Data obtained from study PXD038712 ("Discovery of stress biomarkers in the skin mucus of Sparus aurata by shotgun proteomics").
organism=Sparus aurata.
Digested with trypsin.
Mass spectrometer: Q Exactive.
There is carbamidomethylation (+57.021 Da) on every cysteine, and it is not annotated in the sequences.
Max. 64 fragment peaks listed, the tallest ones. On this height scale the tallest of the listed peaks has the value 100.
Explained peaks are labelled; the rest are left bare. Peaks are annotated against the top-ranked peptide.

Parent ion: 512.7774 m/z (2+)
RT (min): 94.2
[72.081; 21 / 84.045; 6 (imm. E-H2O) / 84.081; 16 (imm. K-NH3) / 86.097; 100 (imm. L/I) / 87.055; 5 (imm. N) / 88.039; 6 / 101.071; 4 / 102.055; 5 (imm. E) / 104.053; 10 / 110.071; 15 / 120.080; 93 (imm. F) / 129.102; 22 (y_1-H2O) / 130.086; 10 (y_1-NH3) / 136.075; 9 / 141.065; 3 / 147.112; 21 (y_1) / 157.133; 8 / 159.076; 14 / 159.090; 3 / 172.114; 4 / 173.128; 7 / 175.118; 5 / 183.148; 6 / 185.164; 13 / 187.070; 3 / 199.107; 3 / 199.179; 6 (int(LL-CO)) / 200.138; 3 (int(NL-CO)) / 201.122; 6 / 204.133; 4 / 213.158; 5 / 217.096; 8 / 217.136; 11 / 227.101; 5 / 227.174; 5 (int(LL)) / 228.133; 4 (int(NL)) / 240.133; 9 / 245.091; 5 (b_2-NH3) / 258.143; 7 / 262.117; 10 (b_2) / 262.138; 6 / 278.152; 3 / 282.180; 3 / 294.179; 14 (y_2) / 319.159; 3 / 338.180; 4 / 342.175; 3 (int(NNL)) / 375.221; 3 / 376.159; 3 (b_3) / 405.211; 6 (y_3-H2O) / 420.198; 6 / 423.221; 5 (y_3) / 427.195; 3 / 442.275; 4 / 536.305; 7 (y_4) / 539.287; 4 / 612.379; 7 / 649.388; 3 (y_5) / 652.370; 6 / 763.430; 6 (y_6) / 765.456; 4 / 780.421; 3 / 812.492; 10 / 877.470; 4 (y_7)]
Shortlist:
1) FNNLLEFK, near certain
Modified residues: none; Monoisotopic mass: 1023.5389 Da; Error: +1.3 ppm; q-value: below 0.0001; Organism: Sparus aurata; Order not fixed by the main ion series: none